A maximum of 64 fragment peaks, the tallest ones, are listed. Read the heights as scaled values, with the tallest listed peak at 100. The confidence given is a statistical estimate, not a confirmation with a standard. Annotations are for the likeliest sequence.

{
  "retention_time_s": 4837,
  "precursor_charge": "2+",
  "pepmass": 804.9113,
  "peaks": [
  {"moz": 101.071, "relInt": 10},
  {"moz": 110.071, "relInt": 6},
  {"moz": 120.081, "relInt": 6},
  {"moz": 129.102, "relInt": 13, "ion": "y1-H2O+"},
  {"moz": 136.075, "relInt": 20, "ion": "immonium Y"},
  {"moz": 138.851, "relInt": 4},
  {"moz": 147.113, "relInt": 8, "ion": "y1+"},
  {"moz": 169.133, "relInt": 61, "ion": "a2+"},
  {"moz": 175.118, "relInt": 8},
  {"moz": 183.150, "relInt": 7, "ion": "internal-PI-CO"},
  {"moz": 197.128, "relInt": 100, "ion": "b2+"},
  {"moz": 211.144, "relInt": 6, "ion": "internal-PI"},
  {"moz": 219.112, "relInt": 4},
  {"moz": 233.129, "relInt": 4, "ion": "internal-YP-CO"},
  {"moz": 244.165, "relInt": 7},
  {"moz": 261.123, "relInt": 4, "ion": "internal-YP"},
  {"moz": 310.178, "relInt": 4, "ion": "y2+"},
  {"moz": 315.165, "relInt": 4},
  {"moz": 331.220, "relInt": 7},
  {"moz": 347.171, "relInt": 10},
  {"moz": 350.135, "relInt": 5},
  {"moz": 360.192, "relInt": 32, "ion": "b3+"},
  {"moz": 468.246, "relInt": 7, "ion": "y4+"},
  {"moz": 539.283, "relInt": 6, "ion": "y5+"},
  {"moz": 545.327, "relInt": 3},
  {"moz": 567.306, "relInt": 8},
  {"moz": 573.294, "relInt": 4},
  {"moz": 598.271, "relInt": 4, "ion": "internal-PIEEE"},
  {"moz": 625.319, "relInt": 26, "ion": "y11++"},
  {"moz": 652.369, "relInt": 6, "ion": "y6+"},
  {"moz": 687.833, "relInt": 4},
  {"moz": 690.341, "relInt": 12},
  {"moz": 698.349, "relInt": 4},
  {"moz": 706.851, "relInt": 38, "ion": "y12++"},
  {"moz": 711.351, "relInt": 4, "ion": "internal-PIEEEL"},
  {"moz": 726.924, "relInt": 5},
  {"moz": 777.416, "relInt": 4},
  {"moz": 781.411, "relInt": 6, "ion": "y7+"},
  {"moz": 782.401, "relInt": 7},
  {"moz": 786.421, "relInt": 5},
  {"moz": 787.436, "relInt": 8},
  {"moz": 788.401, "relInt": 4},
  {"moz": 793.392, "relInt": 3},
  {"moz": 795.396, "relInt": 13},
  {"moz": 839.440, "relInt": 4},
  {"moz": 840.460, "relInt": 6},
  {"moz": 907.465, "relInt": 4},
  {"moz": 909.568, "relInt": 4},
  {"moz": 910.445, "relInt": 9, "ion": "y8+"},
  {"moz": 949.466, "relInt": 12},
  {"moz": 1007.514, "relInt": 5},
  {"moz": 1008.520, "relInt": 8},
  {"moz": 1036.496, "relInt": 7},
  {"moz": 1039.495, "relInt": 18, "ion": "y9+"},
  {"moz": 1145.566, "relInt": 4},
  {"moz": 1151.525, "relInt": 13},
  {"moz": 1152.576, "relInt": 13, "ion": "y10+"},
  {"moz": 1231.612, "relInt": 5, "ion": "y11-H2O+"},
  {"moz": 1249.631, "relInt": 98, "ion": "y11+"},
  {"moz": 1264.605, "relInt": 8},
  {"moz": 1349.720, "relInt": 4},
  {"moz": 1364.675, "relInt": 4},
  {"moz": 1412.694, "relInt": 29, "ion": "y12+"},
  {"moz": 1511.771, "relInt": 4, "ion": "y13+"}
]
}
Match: PVYPIEEELAGTYK
P(correct): 99%
PTMs: none
Molecular formula: C75H113N15O24
Precursor error: -0.2 ppm
Specificity: one end was not made by the enzyme

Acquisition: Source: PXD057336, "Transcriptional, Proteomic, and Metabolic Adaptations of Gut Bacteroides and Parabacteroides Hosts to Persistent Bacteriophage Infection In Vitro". Protein cleavage by trypsin. Spectra were recorded on Orbitrap Exploris 480 using HCD fragmentation.